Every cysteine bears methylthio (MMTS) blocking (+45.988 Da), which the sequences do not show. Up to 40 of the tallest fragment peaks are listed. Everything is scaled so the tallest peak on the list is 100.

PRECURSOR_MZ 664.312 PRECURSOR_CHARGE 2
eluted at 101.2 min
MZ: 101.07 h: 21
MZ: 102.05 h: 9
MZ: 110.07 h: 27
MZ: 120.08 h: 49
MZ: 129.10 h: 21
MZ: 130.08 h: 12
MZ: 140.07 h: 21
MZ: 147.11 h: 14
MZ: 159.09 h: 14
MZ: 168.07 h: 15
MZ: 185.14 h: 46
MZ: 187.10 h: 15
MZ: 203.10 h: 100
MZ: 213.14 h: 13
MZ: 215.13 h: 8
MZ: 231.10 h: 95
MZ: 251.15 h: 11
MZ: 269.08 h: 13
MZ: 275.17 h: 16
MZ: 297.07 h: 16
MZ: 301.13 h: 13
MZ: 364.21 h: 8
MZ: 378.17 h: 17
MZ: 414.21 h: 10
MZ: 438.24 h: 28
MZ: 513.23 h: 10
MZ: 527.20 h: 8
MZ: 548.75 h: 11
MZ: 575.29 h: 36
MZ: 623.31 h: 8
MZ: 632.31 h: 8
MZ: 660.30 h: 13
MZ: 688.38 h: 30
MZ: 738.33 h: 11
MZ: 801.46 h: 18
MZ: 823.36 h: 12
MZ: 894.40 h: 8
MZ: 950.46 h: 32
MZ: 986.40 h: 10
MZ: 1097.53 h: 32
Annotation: 147.11 = y1 +K, 438.24 = y4 +YAG, 575.29 = y5 +H, 688.38 = y6 +L, 801.46 = y7 +I, 950.46 = y8 +C, 1097.53 = y9 +F, 231.10 = b2 +TE, 378.17 = b3 +F, 203.10 = a2, 297.07 = internal-FC, 301.13 = internal-HY, 414.21 = internal-LHY, 513.23 = internal-CILH, 102.05 = Imm-E, 110.07 = Imm-H, 120.08 = Imm-F
First choice: TEFCILHYAGK - almost certain, 99%
Modified residues: only the fixed ones | Chemical formula: C60H90N14O16S2 | Monoisotopic mass: 1326.6101 Da | Matched intensity: 62% | Bond coverage: 7 of 10 | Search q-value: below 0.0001 | From protein: Myosin-11 (MYH11, P10587) | Location: 579-589 | Protein's organism: Gallus gallus | Order not shown by the fragments: T1-E2, Y8-G10

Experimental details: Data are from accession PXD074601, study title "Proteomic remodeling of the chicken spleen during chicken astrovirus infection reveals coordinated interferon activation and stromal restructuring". Species sampled: Gallus gallus. The sample: strain: specific-pathogen-free White Leghorn; material: spleen; time: 4 days post-infection. The digest was prepared with trypsin. Measured on Q Exactive.